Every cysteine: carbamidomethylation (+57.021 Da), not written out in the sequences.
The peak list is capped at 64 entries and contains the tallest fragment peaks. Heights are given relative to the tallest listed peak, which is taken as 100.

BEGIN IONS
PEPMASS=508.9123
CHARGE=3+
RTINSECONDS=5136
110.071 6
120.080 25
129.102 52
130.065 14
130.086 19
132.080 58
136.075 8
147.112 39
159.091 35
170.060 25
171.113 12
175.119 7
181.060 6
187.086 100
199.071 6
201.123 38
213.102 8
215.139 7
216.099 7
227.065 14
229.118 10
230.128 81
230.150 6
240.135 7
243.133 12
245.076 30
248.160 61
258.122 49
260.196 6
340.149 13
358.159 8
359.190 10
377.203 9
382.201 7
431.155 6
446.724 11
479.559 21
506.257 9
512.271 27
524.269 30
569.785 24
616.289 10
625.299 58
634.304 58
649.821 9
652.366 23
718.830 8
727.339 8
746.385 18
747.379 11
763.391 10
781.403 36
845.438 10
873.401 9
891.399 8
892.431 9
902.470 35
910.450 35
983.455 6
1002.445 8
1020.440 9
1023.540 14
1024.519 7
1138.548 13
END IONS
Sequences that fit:
* AWEDLEEKFETK 99%
Chemical formula: C69H101N15O24; Calculated monoisotopic mass: 1523.7144 Da; Neutral mass: 1523.715 Da; Residues the ladder does not order: none
Assignments: 230.13 [a_2], 248.16 [y_2], 634.30 [y_10²⁺], 625.30 [y_10-H2O²⁺], 129.10 [y_1-H2O], 258.12 [b_2], 147.11 [y_1], 201.12 [int. DL-CO], 781.40 [y_6], 159.09 [imm W], 910.45 [y_7], 524.27 [y_4], 245.08 [int. ED], 512.27 [y_8²⁺], 120.08 [imm F], 569.79 [y_9²⁺], 652.37 [y_5], 130.09 [y_1-NH3], 1023.54 [y_8], 227.07 [int. ED-H2O], 340.15 [int. EDL-H2O], 1138.55 [y_9], 243.13 [int. LE], 446.72 [y_7-H2O²⁺], 229.12 [int. DL], 359.19 [y_3-H2O], 763.39 [y_6-H2O], 377.20 [y_3], 506.26 [y_4-H2O], 892.43 [y_7-H2O], 727.34 [y_11²⁺], 358.16 [int. EDL], 718.83 [y_11-NH3²⁺], 215.14 [int. LE-CO], 382.20 [y_6-H2O²⁺], 431.16 [int. WED], 983.46 [b_8-H2O], 230.15 [y_2-H2O]

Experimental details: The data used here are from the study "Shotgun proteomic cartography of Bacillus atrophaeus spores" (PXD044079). Organism: Bacillus atrophaeus ATCC 9372. Sample conditions: strain: ATCC 9372; material: spores; extract: SDS-PAGE single band, trypsin digest. The peptides result from digestion with trypsin. MS used: Q Exactive HF.